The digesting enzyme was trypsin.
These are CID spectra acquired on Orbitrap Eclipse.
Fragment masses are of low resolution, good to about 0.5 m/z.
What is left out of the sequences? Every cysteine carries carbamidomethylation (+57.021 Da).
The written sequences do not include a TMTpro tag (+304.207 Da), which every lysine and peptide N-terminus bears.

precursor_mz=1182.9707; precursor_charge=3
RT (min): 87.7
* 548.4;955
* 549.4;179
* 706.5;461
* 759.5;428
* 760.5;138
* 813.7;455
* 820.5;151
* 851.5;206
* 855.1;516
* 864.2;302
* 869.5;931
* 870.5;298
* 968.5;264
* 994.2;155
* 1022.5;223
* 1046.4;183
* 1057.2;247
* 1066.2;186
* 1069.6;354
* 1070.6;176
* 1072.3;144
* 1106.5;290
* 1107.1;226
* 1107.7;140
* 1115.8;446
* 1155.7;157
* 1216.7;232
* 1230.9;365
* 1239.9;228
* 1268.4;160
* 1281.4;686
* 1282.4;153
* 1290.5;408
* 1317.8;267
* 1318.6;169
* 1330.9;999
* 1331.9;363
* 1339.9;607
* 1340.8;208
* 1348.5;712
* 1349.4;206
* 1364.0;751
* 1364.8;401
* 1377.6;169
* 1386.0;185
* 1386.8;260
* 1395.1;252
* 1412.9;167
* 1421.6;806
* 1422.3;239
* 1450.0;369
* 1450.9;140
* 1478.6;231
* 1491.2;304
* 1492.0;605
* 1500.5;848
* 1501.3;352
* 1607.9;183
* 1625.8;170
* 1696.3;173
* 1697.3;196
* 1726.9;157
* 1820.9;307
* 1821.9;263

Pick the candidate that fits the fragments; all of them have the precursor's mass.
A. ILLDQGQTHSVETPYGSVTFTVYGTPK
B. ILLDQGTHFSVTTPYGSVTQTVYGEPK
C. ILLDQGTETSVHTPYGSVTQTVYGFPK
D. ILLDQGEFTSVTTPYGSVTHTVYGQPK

Candidate A: ILLDQGQTHSVETPYGSVTFTVYGTPK. Match counts for b and y ions: 26 for A, 7 for B, 7 for C and 8 for D.

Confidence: 99%
Matched peaks:
y22^2: 1330.9
y2: 548.4
y5: 869.5
b25^2: 1500.5
b23^2: 1421.6
b22^2: 1339.9
b13-18^2: 855.1
y4: 706.5
b12^2: 813.7
b18^2: 1115.8
b4: 759.5
b21^2: 1290.5
b24^2: 1450.0
y7: 1069.6
y14: 1820.9
b13^2: 864.2
b18-18^2: 1106.5
y9: 1317.8
y6: 968.5
y14 13C: 1821.9
y23^2: 1395.1
b17-18^2: 1057.2
y8: 1216.7
b20^2: 1239.9
b16^2: 1022.5
y5-18: 851.5
b17^2: 1066.2
b12-18: 1607.9
y2 13C: 549.4
y7 13C: 1070.6
b12: 1625.8
y9 13C: 1318.6
b13: 1726.9
b8-18: 1155.7
b15^2: 994.2
b4 13C: 760.5